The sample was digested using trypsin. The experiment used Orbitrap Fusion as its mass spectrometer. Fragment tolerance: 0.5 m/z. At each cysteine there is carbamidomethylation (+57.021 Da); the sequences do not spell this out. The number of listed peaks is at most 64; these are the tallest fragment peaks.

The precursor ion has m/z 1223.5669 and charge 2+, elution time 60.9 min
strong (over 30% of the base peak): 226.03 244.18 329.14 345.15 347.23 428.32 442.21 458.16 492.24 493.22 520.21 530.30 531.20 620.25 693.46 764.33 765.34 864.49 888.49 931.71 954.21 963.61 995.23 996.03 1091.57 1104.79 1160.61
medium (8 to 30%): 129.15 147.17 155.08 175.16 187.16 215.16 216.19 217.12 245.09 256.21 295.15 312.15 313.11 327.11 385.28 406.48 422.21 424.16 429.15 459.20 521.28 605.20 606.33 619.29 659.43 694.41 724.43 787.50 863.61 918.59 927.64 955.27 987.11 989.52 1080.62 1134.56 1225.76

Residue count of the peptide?
The peptide is 23 residues long.

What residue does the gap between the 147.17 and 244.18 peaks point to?
A residue mass of 97.05, that of proline (P), matches the observed gap of 97.01.

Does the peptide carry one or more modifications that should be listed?
Modified: yes (oxidation on M11 and oxidation on M12).

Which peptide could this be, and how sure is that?
LTDQPGASEYM[Oxidation]M[Oxidation]GGIVAYANTPK
Confidence: firm

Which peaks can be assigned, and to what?
* 147.17 = y1
* 244.18 = y2
* 345.15 = y3
* 459.20 = y4
* 530.30 = y5
* 693.46 = y6
* 764.33 = y7
* 619.29 = y12^2
* 995.23 = y19^2
* 215.16 = b2
* 458.16 = b4
* 129.15 = y1-18
* 327.11 = y3-18
* 312.15 = b3-18
* 313.11 = b3-17
* 187.16 = a2

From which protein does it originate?
CinA-like protein (cinA, A0QY28), residues 301 to 323.

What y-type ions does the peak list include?
y1, y2, y3, y4, y5, y6, y7, y12 and y19.